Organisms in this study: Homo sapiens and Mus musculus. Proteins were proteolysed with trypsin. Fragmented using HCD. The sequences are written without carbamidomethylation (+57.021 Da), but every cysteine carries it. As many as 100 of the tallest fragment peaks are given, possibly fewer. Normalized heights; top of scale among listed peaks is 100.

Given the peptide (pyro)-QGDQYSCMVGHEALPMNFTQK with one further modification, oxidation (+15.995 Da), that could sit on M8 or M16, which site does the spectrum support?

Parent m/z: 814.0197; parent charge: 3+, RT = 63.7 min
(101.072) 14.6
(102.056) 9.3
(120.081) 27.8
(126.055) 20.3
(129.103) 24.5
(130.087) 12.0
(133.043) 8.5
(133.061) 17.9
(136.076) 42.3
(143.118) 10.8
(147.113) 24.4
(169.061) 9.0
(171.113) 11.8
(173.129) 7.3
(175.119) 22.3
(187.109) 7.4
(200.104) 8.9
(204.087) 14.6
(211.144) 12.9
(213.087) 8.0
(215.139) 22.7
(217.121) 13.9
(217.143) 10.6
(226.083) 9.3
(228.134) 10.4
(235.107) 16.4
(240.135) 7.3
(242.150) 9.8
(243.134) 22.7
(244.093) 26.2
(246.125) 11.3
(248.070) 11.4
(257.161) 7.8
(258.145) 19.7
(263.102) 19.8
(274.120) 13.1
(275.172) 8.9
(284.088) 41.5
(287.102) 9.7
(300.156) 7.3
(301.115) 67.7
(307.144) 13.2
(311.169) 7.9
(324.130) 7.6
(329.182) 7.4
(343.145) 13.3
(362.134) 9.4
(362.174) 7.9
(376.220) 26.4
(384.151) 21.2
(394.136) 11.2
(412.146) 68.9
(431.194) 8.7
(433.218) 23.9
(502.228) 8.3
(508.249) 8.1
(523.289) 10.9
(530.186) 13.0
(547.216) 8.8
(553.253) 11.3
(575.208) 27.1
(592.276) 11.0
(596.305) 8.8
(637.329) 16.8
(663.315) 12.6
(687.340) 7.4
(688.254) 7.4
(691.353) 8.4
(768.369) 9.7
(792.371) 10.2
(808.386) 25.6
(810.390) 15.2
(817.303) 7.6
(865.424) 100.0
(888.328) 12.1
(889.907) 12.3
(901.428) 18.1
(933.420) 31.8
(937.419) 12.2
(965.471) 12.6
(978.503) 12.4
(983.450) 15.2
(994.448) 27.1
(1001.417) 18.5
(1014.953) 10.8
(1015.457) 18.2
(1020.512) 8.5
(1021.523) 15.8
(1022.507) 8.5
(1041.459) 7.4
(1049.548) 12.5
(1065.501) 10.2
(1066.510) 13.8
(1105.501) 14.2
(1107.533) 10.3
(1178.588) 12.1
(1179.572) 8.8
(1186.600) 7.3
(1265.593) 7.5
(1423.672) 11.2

When tested against y7++ at 433.218, y7+ at 865.424 and y9+ at 1049.548, the placement at M8 holds and the placement at M16 does not. It is on M8, making the peptide (pyro)-QGDQYSCM(ox)VGHEALPMNFTQK.

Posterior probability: 0.99
Peak annotations:
  147.113 y1+
  275.172 y2+
  376.220 y3+
  523.289 y4+
  637.329 y5+
  768.369 y6+
  865.424 y7+
  433.218 y7++
  978.503 y8+
  1049.548 y9+
  1178.588 y10+
  889.907 y15++
  933.420 y16++
  1014.953 y17++
  169.061 b2+
  284.088 b3+
  412.146 b4+
  575.208 b5+
  129.103 y1-H2O+
  130.087 y1-NH3+
  257.161 y2-H2O+
  258.145 y2-NH3+
  901.428 y16-CH4SO++
  394.136 b4-H2O+
  384.151 a4+
  547.216 a5+
  301.115 int(GDQ)
  324.130 int(GHE)
  343.145 int(PMN)
  101.072 imm Q
  102.056 imm E
  120.081 imm F
  133.043 imm C(cam)
  136.076 imm Y
  1015.457 y17++ isotope